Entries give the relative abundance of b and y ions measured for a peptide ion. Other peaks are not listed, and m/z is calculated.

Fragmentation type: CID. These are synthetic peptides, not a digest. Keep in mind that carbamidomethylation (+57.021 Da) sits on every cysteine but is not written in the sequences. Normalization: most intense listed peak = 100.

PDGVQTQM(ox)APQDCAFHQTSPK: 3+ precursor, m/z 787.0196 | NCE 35
708.322:100% <y12++>
931.912:68% <y16++>
743.841:67% <y13++>
995.941:34% <y17++>
697.363:32% <y6+>
817.359:27% <y14++>
1131.499:24% <y20++>
1073.986:20% <y19++>
944.414:19% <b9+>
497.235:19% <b5+>
881.388:18% <y15++>
1058.447:18% <b19++>
538.253:18% <y9++>
900.377:16% <b16++>
873.377:16% <b8+>
964.407:15% <b17++>
726.342:15% <b7+>
1075.499:14% <y9+>
844.431:13% <y7+>
369.177:13% <b4+>
598.283:11% <b6+>
432.245:11% <y4+>
244.166:10% <y2+>
1190.526:10% <y10+>
1415.637:9% <y12+>
915.468:9% <y8+>
560.304:8% <y5+>
595.767:7% <y10++>
1041.467:7% <b10+>
422.719:7% <y7++>
1045.475:7% <y18++>
331.198:7% <y3+>
270.108:7% <b3+>
1284.552:6% <b12+>
349.185:4% <y6++>
458.238:4% <y8++>
1106.973:4% <b20++>
1486.674:3% <y13+>
1014.931:3% <b18++>
1169.526:3% <b11+>
1515.620:1% <b14+>
1633.710:1% <y14+>
1761.768:1% <y15+>
1662.689:1% <b15+>
1444.583:1% <b13+>

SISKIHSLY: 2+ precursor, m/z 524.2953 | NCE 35
847.467:100% <y7+>
666.393:93% <b6+>
424.237:75% <y7++>
433.758:47% <b8++>
201.123:36% <b2+>
333.700:20% <b6++>
753.425:17% <b7+>
377.216:16% <b7++>
295.165:10% <y2+>
866.509:9% <b8+>
632.340:9% <y5+>
182.081:8% <y1+>
760.435:7% <y6+>
382.197:6% <y3+>
480.779:5% <y8++>
529.334:4% <b5+>
416.250:4% <b4+>
288.155:4% <b3+>
380.721:1% <y6++>
519.256:1% <y4+>
960.551:1% <y8+>
260.132:1% <y4++>
316.674:1% <y5++>

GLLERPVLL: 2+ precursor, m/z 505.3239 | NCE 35
439.777:100% <b8++>
420.271:87% <y7++>
726.451:52% <y6+>
765.462:45% <b7+>
839.535:38% <y7+>
878.546:32% <b8+>
569.341:28% <b5+>
597.408:27% <y5+>
441.307:26% <y4+>
245.186:25% <y2+>
284.197:16% <b3+>
413.239:11% <b4+>
171.113:9% <b2+>
383.235:6% <b7++>
476.813:4% <y8++>
285.174:2% <b5++>
666.393:1% <b6+>
344.254:1% <y3+>
363.729:1% <y6++>
333.700:1% <b6++>
299.208:1% <y5++>
952.619:1% <y8+>

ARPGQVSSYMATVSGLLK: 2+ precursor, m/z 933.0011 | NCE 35
1605.805:100% <b16+>
1348.668:98% <b13+>
616.403:86% <y6+>
1148.552:70% <b11+>
517.334:59% <y5+>
1637.857:55% <y16+>
1718.889:53% <b17+>
1077.515:52% <b10+>
1492.721:48% <b15+>
625.303:47% <b12++>
1249.599:47% <b12+>
1435.700:42% <b14+>
859.948:33% <b17++>
717.451:33% <y7+>
1256.656:28% <y12+>
946.474:28% <b9+>
788.488:28% <y8+>
919.528:25% <y9+>
430.302:24% <y4+>
718.354:23% <b14++>
574.779:22% <b11++>
609.347:20% <b6+>
674.838:19% <b13++>
1169.623:15% <y11+>
539.261:14% <b10++>
1082.591:14% <y10+>
1355.724:11% <y13+>
696.379:11% <b7+>
510.278:10% <b5+>
382.220:10% <b4+>
783.411:7% <b8+>
373.281:7% <y3+>
897.483:6% <y17++>
678.366:6% <y13++>
473.741:4% <b9++>
770.906:2% <y15++>
460.268:2% <y9++>
628.831:2% <y12++>
1483.782:2% <y14+>
1540.804:2% <y15+>
541.799:2% <y10++>
585.315:1% <y11++>
742.395:1% <y14++>
260.197:1% <y2+>
325.198:1% <b3+>

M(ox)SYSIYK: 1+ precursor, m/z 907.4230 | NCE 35
398.138:100% <b3+>
510.292:58% <y4+>
673.356:46% <y5+>
598.254:40% <b5+>
761.317:37% <b6+>
423.260:34% <y3+>
310.176:33% <y2+>
485.170:26% <b4+>
760.388:12% <y6+>

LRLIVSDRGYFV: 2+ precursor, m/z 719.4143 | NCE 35
797.488:100% <b7+>
641.341:92% <y5+>
1168.636:51% <y10+>
942.468:33% <y8+>
660.875:27% <b11++>
843.400:26% <y7+>
477.298:22% <b8++>
1055.552:20% <y9+>
587.341:16% <b10++>
595.429:13% <b5+>
270.192:10% <b2+>
662.872:7% <y11++>
496.361:7% <b4+>
756.367:7% <y6+>
265.155:6% <y2+>
682.461:6% <b6+>
505.809:6% <b9++>
383.277:4% <b3+>
1010.611:2% <b9+>
399.248:1% <b7++>
485.239:1% <y4+>
953.589:1% <b8+>
528.280:1% <y9++>
428.218:1% <y3+>
422.203:1% <y7++>
1173.674:1% <b10+>
378.687:1% <y6++>
1324.737:1% <y11+>

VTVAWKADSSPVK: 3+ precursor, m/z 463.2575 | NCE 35
594.325:100% <y11++>
201.123:23% <b2+>
703.362:4% <y7+>
517.298:4% <y5+>
371.229:3% <b4+>
343.205:3% <b6++>
343.234:3% <y3+>
430.266:3% <y4+>
632.325:3% <y6+>
557.308:1% <b5+>
300.192:1% <b3+>
831.457:1% <y8+>
436.237:1% <b8++>
352.185:1% <y7++>
621.330:1% <b12++>
685.403:1% <b6+>
378.724:1% <b7++>
147.113:1% <y1+>
756.440:1% <b7+>
523.269:1% <b10++>
571.796:1% <b11++>
871.467:1% <b8+>
316.666:1% <y6++>
215.637:1% <y4++>
1017.536:1% <y9+>
479.753:1% <b9++>
246.181:1% <y2+>
259.153:1% <y5++>
1045.531:1% <b10+>
1088.573:1% <y10+>
1142.584:1% <b11+>
958.499:1% <b9+>

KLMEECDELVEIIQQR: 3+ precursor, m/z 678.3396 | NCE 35
952.958:100% <y15++>
896.416:82% <y14++>
745.349:74% <b12++>
657.404:49% <y5+>
544.320:45% <y4+>
786.447:39% <y6+>
431.236:30% <y3+>
688.807:26% <b11++>
801.891:26% <b13++>
929.950:20% <b15++>
624.286:20% <b10++>
574.752:17% <b9++>
865.921:14% <b14++>
443.261:11% <y7++>
830.896:11% <y13++>
564.325:10% <y9++>
303.178:10% <y2+>
885.515:9% <y7+>
631.312:8% <b5+>
766.375:7% <y12++>
518.210:7% <b8++>
791.343:7% <b6+>
1148.496:6% <b9+>
1247.565:5% <b10+>
998.599:5% <y8+>
242.186:4% <b2+>
396.175:4% <b6++>
329.206:4% <y5++>
502.269:4% <b4+>
906.370:3% <b7+>
1376.607:3% <b11+>
1035.412:2% <b8+>
1127.642:2% <y9+>
316.160:2% <b5++>
373.227:1% <b3+>
1402.699:1% <y11+>
1602.775:1% <b13+>
1489.691:1% <b12+>

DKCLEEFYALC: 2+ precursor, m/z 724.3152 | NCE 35
1269.582:100% <b10+>
1156.498:61% <b9+>
922.398:56% <b7+>
1085.461:52% <b8+>
526.233:35% <y4+>
775.329:33% <b6+>
635.295:31% <b10++>
673.301:28% <y5+>
292.133:27% <y2+>
646.286:26% <b5+>
802.344:24% <y6+>
931.387:14% <y7+>
363.170:13% <y3+>
578.753:11% <b9++>
517.244:11% <b4+>
1204.501:7% <y9+>
666.802:4% <y10++>
1044.471:2% <y8+>
404.160:2% <b3+>
244.129:1% <b2+>
543.234:1% <b8++>
461.702:1% <b7++>
388.168:1% <b6++>
1332.596:1% <y10+>

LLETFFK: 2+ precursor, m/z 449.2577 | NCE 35
671.340:100% <y5+>
227.175:28% <b2+>
542.297:9% <y4+>
784.424:9% <y6+>
356.218:3% <b3+>
294.181:1% <y2+>
751.403:1% <b6+>
392.716:1% <y6++>
604.334:1% <b5+>
147.113:1% <y1+>
336.174:1% <y5++>
457.266:1% <b4+>

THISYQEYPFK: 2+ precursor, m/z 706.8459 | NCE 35
1061.494:100% <y8+>
1174.578:94% <y9+>
352.198:34% <b3+>
239.114:30% <b2+>
1022.458:29% <b8+>
554.297:26% <y4+>
391.234:22% <y3+>
859.394:22% <b7+>
656.322:20% <y10++>
974.462:19% <y7+>
811.398:13% <y6+>
683.340:7% <y5+>
439.230:6% <b4+>
1266.579:5% <b10+>
730.352:5% <b6+>
602.293:4% <b5+>
294.181:2% <y2+>
1119.510:2% <b9+>
560.259:2% <b9++>
633.793:1% <b10++>
587.793:1% <y9++>
531.251:1% <y8++>
430.201:1% <b7++>
1311.637:1% <y10+>
342.174:1% <y5++>
406.203:1% <y6++>

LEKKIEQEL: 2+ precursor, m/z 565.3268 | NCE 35
444.263:100% <y7++>
499.779:90% <b8++>
508.785:70% <y8++>
887.520:62% <y7+>
243.134:54% <b2+>
759.425:36% <y6+>
869.509:35% <b7+>
741.451:33% <b6+>
612.408:28% <b5+>
371.229:27% <b3+>
389.203:11% <y3+>
435.258:10% <b7++>
1016.562:6% <y8+>
631.330:5% <y5+>
998.552:5% <b8+>
261.145:5% <y2+>
518.246:5% <y4+>
380.216:1% <y6++>
250.166:1% <b4++>